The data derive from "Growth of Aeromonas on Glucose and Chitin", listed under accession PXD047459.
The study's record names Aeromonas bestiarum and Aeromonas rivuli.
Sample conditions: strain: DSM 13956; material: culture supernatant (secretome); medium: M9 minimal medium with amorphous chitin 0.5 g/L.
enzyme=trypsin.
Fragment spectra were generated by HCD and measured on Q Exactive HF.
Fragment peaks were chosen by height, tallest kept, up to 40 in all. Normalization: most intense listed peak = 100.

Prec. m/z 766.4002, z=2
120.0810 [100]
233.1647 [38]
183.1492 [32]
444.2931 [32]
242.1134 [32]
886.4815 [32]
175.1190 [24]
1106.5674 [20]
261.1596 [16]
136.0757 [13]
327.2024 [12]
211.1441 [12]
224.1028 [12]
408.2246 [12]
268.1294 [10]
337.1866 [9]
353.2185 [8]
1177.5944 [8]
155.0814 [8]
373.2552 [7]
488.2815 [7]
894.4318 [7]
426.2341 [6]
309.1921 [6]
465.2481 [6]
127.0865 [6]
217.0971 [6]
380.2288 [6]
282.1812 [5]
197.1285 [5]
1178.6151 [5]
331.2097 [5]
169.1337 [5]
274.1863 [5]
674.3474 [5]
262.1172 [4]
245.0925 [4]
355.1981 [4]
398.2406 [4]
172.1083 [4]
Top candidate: SGPLAGYPVMDLGVR 0.99
Precursor mass error: -0.4 ppm
Backbone bonds with an ion: 8 of 14
Neutral mass: 1530.786 Da
Order not fixed by the main ion series: S1-P3, G6-Y7, P8-D11
Fragment annotation: 127.0865 is int. GP-CO | 136.0757 is imm Y | 155.0814 is int. GP | 169.1337 is int. PV-CO | 175.1190 is y1 | 183.1492 is int. PL-CO | 197.1285 is int. PV | 211.1441 is int. PL | 224.1028 is b3-H2O | 242.1134 is b3 | 274.1863 is y2 | 282.1812 is int. PLA | 327.2024 is a4 | 331.2097 is y3 | 337.1866 is b4-H2O | 355.1981 is b4 | 398.2406 is a5 | 408.2246 is b5-H2O | 426.2341 is b5 | 444.2931 is y4 | 465.2481 is b6-H2O | 886.4815 is y8 | 1106.5674 is y10 | 1177.5944 is y11